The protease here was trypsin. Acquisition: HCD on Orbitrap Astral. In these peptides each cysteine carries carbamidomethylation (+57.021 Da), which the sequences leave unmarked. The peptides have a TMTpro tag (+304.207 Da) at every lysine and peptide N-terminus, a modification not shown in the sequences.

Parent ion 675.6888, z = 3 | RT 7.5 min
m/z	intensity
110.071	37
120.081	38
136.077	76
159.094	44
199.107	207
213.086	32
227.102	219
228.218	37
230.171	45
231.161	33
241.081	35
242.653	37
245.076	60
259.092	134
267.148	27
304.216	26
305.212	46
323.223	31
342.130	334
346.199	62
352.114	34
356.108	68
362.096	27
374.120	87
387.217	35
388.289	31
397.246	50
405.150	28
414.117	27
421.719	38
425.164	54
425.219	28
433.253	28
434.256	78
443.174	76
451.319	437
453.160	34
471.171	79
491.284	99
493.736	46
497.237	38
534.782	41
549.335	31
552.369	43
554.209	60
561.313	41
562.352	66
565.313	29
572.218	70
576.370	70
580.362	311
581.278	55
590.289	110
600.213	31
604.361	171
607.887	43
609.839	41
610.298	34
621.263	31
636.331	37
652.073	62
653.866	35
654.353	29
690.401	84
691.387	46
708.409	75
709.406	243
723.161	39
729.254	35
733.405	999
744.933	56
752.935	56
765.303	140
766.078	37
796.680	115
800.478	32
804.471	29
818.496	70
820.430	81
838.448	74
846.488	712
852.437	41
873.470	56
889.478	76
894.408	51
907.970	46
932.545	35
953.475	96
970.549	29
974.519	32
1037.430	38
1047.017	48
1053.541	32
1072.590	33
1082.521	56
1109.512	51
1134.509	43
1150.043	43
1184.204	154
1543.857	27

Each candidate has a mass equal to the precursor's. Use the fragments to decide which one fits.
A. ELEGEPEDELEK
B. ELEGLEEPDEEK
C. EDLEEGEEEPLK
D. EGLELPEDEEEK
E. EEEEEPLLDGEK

D, namely EGLELPEDEEEK.

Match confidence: very high
Interpreted peaks: b4+ 733.405, b5+ 846.488, y1+ 451.319, internal-PED 342.130, y2+ 580.362, y3+ 709.406, internal-PE 227.102, internal-PE-CO 199.107, b3+ 604.361, internal-EE 259.092, y7++ 590.289, y5+ 953.475, internal-EDE 374.120, y4-H2O+ 820.430, internal-PEDE 471.171, b1+ 434.256, y4+ 838.448, a5+ 818.496, a3+ 576.370, internal-EDE-H2O 356.108, y2-H2O+ 562.352, y3-H2O++ 346.199, internal-ED 245.076, y6+ 1082.521, y7-H2O++ 581.278, intact tag 305.212, internal-EE-H2O 241.081, internal-PEDEEE 729.254, b7+ 1072.590, internal-PEDEE 600.213